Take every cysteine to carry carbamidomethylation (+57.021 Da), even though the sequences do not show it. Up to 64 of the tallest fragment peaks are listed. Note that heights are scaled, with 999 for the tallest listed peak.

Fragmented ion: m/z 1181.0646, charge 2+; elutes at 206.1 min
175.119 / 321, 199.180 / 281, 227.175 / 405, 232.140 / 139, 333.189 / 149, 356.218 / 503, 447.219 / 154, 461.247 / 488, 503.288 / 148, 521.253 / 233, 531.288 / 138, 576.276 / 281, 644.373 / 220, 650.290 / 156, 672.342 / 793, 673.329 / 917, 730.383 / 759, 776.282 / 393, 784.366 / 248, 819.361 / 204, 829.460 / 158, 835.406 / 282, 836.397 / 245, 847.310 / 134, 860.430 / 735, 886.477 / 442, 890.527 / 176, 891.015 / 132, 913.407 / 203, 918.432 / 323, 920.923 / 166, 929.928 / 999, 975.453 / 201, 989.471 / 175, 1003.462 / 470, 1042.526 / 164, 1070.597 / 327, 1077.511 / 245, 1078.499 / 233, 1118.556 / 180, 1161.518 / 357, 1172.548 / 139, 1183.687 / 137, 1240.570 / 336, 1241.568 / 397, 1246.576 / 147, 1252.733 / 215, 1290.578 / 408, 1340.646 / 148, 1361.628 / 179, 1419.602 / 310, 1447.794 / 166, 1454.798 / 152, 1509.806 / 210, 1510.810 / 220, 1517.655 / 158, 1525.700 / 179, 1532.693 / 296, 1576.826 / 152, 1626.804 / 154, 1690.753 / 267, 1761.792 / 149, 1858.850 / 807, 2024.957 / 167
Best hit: LLEFPAGTLEEGEDPLESMQR
Conf.: firm, 99%
Modifications: none | Matched intensity: 39% | Backbone bonds with an ion: 14 of 20 | Precursor neutral mass: 2360.115 Da | Order not fixed by the main ion series: G7-T8, G12-E13, P15-L16, S18-Q20
Peaks accounted for: y(17)^2+ = 929.928 | y(17) = 1858.850 | y(7) = 860.430 | b(3) = 356.218 | y(18)^2+ = 1003.462 | y(11) = 1290.578 | b(2) = 227.175 | y(10) = 1161.518 | y(1) = 175.119 | y(12) = 1419.602 | y(13) = 1532.693 | a(2) = 199.180 | y(15) = 1690.753 | y(4) = 521.253 | y(8) = 975.453 | y(17)-H2O^2+ = 920.923 | y(5) = 650.290 | y(16) = 1761.792 | b(4) = 503.288 | p-NH3^2+ = 1172.548

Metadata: Proteins extracted in 2% SDC with sonication, reduced, alkylated and digested twice with trypsin, desalted on C18 tips; label-free reverse-phase nanoLC (180 min gradient) on a Q Exactive Plus, positive mode, top-10 HCD. Experimental condition: organism: Synechococcus; treatment: cyanophage infection. The protease here was trypsin. Fragmentation = HCD.